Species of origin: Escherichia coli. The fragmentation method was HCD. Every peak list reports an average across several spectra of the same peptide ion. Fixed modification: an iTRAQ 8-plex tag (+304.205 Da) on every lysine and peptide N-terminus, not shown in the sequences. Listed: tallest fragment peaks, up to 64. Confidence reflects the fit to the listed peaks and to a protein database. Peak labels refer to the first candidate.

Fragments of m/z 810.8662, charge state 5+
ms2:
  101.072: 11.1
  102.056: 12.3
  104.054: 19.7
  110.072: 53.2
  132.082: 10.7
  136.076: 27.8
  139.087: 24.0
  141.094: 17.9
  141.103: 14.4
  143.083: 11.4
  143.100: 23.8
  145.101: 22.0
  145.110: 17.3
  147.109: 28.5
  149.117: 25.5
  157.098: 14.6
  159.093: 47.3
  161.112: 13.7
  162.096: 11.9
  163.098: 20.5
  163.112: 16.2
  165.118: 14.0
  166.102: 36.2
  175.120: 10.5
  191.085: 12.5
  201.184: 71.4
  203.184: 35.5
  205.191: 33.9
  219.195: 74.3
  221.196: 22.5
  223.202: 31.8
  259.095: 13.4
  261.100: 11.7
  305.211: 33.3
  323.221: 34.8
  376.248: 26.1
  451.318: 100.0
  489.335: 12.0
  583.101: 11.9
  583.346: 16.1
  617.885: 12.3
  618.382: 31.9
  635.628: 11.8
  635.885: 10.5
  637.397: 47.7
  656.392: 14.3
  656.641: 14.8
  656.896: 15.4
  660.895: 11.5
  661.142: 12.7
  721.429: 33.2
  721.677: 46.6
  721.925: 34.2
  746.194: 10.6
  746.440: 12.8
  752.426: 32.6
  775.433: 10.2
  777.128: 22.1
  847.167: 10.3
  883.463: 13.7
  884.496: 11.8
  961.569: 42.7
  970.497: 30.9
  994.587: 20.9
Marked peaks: 451.32 y1; 110.07 Imm-H; 637.40 y2; 159.09 Imm-W; 961.57 b18(3+); 305.21 whole tag; 752.43 y3; 618.38 b3; 970.50 y5; 376.25 b1; 777.13 b13(3+); 994.59 b19(3+); 104.05 Imm-M; 883.46 y4; 746.44 int EPSK; 102.06 Imm-E; 617.89 b6(2+); 489.34 b2; 847.17 b15(3+)
Ranking: {"ALEPSKPLAHDEKPITIEVVSMDWK": "confident"}
Share of listed intensity explained: 37%; Protein's organism: Escherichia coli